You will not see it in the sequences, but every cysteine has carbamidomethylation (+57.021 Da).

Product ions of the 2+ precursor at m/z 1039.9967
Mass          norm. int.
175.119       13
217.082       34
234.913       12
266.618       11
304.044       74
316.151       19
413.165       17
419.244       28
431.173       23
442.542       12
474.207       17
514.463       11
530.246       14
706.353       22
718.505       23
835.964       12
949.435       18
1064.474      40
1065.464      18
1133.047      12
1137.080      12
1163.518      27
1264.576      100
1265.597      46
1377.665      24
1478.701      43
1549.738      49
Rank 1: SEVDVATITVDQDTADMLR
Probability correct: 99%
Also possible: none close
Modifications: none; Elemental formula: C85H143N23O35S; Theoretical neutral mass: 2077.9838 Da; Precursor error: -2.4 ppm; Explained intensity: 64%; Bond coverage: 13 of 18; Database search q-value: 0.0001; Taxon: Toxoplasma gondii; Observed mass: 2077.979 Da
Peaks accounted for: 175.119 -> y1 +R; 419.244 -> y3 +ML; 706.353 -> y6 +TAD; 949.435 -> y8 +QD; 1064.474 -> y9 +D; 1163.518 -> y10 +V; 1264.576 -> y11 +T; 1377.665 -> y12 +I; 1478.701 -> y13 +T; 1549.738 -> y14 +A; 217.082 -> b2 +SE; 316.151 -> b3 +V; 431.173 -> b4 +D; 530.246 -> b5 +V; 413.165 -> b4-H2O

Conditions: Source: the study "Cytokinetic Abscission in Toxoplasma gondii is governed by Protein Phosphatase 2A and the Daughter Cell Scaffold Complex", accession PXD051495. The analysed material came from Toxoplasma gondii. Parasite lysates immunoprecipitated with anti-Ty or anti-myc on protein A beads; iST kit (IP) or urea/trypsin in-solution digestion (input); nanoLC C18 90 min gradient, Q Exactive HF, data-dependent HCD. The proteins had been digested by trypsin. The measurements were made on Q Exactive HF.